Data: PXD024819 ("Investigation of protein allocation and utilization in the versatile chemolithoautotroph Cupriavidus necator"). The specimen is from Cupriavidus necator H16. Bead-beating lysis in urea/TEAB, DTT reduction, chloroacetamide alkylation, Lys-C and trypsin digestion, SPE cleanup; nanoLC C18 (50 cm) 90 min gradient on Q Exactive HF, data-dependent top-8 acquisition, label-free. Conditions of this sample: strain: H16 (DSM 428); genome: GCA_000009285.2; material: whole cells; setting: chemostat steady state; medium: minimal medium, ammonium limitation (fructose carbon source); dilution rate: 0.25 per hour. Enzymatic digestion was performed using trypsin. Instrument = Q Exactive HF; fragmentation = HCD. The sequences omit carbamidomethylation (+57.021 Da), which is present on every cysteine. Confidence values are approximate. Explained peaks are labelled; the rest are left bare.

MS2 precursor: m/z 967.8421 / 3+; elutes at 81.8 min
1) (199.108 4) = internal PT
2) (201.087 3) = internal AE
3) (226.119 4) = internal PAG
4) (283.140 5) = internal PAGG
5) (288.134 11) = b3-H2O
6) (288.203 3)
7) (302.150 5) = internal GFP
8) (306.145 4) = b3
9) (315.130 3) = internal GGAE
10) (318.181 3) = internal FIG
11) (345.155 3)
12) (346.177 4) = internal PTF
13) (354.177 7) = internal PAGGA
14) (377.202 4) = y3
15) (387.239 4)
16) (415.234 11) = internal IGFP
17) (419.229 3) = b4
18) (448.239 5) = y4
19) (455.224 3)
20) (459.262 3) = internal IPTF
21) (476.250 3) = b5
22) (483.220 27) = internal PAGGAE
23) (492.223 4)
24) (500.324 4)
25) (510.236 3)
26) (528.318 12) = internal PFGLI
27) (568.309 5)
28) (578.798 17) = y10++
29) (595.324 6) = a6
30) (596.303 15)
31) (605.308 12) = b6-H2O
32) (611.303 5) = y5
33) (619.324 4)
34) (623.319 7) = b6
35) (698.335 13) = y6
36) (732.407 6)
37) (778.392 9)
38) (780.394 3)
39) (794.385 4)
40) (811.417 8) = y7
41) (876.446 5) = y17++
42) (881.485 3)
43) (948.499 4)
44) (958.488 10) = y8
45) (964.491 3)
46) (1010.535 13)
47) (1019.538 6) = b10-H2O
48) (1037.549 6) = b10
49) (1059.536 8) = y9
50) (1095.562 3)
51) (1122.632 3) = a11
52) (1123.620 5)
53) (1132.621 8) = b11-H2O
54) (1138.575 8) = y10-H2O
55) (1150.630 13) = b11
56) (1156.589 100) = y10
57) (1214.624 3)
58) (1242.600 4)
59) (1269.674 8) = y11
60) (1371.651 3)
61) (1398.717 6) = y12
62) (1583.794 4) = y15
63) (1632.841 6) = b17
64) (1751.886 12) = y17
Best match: GTFIGFPFGLIPAGGAEIPTFLSYATEK
P(correct): 99%
Mods: none
Formula: C140H205N29O38
Calculated mass: 2900.5000 Da
Precursor error: +1.5 ppm
Bond coverage: 17 of 27
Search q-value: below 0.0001
Protein's organism: Cupriavidus necator
Neutral mass: 2900.504 Da
Residues whose order the peaks leave open: G1-F3, P7-L10, P12-A13, G14-A16, T26-K28